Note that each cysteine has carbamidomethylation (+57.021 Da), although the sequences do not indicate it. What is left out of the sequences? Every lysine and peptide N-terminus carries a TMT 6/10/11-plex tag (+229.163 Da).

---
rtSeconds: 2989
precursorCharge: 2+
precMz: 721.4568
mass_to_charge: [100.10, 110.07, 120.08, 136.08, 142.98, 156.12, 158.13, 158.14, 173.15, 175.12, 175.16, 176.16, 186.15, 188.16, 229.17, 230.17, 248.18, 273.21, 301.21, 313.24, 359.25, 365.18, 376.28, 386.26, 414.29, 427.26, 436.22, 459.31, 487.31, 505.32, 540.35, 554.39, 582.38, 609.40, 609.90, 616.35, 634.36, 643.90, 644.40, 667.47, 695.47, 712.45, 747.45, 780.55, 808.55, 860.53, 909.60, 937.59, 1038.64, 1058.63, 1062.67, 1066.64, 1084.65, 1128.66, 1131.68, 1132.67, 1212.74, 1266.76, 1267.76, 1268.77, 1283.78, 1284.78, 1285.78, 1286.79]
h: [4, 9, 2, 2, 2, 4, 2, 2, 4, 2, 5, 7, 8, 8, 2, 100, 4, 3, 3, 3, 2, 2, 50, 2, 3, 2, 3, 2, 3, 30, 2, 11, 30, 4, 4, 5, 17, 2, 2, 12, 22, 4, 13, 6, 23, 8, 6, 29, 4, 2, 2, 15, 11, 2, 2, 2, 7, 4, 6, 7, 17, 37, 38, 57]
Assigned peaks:
230.17  whole tag
376.28  y1
505.32  y2
582.38  b3
937.59  b6
808.55  b5
695.47  b4
634.36  y3
1066.64  b7
747.45  y4
554.39  a3
860.53  y5
909.60  a6
616.35  y3-H2O
1038.64  a7
712.45  prec-H2O^2+
487.31  y2-H2O
359.25  y1-NH3
Top candidate: VRPLLEEK - 0.85
Modified residues: only the fixed ones | Mass error: -5.5 ppm | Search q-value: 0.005 | Protein: Stefin-2 (Stfa2, P35174) | Location: 29-36 | Taxon: Mus musculus | Order not shown by the fragments: V1-P3

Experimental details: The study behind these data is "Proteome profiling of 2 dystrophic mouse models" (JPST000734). Sample: Mus musculus. Muscle cryosections lysed in SDS, filter-aided digestion with trypsin, TMT10plex labelling, IPG-IEF pH 3.7-4.9 peptide fractionation; nanoLC C18 with DMSO/formic acid gradient, Q Exactive data-dependent top-5 HCD. Proteolysis was carried out with trypsin. Note that the data were acquired on Q Exactive with HCD fragmentation.